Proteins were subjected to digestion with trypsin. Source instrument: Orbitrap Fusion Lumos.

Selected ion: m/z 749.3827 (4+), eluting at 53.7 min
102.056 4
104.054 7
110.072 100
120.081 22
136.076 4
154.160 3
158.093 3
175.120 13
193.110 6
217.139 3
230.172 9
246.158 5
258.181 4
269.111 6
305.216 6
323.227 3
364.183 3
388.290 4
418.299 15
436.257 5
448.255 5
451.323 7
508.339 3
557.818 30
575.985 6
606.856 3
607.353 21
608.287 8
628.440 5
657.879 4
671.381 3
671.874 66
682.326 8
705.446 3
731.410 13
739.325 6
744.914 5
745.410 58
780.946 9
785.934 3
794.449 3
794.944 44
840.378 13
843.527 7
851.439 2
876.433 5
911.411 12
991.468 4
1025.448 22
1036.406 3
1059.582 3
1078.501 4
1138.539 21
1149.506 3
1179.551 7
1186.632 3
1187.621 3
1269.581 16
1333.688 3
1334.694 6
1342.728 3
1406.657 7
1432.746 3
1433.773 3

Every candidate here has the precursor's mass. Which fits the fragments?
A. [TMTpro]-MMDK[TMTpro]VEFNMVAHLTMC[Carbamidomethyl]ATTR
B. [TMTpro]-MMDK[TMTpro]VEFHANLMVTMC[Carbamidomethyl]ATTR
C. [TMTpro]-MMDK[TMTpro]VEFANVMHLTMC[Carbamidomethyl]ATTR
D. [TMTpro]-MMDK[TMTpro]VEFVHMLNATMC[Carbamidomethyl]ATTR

Selected: D, [TMTpro]-MMDK[TMTpro]VEFVHMLNATMC[Carbamidomethyl]ATTR. b and y ions with a match: 13 for A, 12 for B, 13 for C and 17 for D.

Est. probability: 99%
Identified fragments: H immonium (110.072); b6++ (671.874); b7++ (745.410); b8++ (794.944); b4++ (557.818); F immonium (120.081); y9+ (1025.448); b5++ (607.353); y10+ (1138.539); y11+ (1269.581); y1+ (175.120); y7+ (840.378); y8+ (911.411); y5+ (608.287); b3+ (682.326); M immonium (104.054); y6+ (739.325); b9+++ (575.985); cleaved tag (305.216); b1+ (436.257); y4+ (448.255); E immonium (102.056); y1-NH3+ (158.093); b8-H2O++ (785.934)
Probably mixed in: [TMTpro]-IPLSQLLTSDNMTINQR [z=3] - b3+ (628.440); b5+ (843.527); y8+ (991.468); y9+ (1078.501); y10+ (1179.551)